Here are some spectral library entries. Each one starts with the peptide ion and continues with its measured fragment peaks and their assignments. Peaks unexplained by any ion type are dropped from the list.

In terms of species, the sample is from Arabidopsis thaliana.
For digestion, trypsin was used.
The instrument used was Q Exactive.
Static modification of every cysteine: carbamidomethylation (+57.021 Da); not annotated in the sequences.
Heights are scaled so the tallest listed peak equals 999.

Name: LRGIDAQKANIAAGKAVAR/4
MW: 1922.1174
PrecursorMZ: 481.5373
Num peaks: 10
485.784 488 y10²⁺
521.313 460 y11²⁺
534.301 632 b10²⁺
555.323 999 b5
585.362 939 y12²⁺
601.382 695 y6
626.370 817 b6
672.412 644 y7
743.460 582 y8
754.429 734 b7
P(correct): 99%

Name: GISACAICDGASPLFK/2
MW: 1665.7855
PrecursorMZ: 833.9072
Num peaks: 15
504.316 454 y4
542.241 56 b6-H2O
560.255 104 b6
591.354 186 y5
662.394 35 y6
673.329 40 b7
719.414 281 y7
976.455 70 y9-H2O
994.470 999 y9
1107.553 775 y10
1178.594 620 y11
1320.605 114 y12-H2O
1338.624 510 y12
1409.660 159 y13
1496.698 198 y14
P(correct): 99%